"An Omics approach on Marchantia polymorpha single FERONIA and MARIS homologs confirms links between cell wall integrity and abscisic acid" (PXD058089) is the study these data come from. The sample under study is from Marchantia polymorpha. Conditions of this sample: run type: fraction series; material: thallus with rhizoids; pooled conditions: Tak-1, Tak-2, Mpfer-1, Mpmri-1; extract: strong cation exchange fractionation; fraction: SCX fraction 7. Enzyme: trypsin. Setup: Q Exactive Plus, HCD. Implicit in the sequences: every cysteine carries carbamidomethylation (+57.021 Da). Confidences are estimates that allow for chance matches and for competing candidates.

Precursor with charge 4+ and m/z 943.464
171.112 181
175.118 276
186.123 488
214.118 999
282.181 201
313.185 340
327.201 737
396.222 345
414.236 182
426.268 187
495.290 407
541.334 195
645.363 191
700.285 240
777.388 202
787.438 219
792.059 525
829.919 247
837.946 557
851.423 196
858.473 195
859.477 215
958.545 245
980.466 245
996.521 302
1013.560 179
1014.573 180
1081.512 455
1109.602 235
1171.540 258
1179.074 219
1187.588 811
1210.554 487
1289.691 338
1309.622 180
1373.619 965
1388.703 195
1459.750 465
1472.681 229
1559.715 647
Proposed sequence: AVICVAEGAGQDLLPTNNGTDPSGNPILGDIGTHLQR (prob. 60%); alternatively something unlisted (prob. 40%)
Neutral mass: 3769.827 Da
Assigned peaks: [(175.118, "y1"), (996.521, "y9"), (1109.602, "y10"), (837.946, "y16++"), (1187.588, "y23++"), (792.059, "y23+++"), (171.112, "b2"), (1171.540, "b12"), (1179.074, "y23-NH3++")]